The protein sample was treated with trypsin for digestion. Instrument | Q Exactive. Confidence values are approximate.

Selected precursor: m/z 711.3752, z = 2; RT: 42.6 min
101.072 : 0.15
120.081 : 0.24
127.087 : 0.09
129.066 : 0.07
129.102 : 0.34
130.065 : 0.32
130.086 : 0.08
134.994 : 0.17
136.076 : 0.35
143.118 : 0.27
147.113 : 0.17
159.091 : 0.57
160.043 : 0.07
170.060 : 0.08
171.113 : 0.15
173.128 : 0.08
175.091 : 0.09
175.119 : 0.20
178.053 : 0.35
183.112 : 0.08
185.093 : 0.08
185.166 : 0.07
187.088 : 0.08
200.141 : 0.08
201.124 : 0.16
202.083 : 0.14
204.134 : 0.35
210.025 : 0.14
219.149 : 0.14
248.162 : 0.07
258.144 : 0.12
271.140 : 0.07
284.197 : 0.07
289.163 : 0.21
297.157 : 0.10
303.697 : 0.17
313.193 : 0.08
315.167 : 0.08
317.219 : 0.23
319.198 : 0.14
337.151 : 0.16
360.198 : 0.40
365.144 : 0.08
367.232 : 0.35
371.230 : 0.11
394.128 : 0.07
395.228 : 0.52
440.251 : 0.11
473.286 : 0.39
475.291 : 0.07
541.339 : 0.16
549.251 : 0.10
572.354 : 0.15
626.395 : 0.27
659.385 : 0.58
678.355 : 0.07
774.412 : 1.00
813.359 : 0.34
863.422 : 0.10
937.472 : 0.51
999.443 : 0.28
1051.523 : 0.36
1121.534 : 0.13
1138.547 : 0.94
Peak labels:
int(AG-CO)	101.072
int(AG)	129.066
imm. Y	136.076
a2	143.118
b2	171.113
int(IS-CO)	173.128
y1	175.119
int(IS-H2O)	183.112
int(IS)	201.124
int(SN)	202.083
int(GIS)	258.144
b3	284.197
y3	289.163
int(ISN-H2O)	297.157
int(ISN)	315.167
y4	360.198
int(SNY)	365.144
b4	371.230
y5	473.286
y6	572.354
y7	659.385
y8	774.412
y9	937.472
y10	1051.523
y11-NH3	1121.534
y11	1138.547
Candidate: LGISNYDSVIAGGR
Match probability: 99%
Next best: nothing close
Mods: none | Formula: C61H100N18O21 | Calculated monoisotopic mass: 1420.7310 Da | Backbone bonds with an ion: 11 of 13 | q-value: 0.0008 | Observed mass: 1420.736 Da | Order not shown by the fragments: L1-G2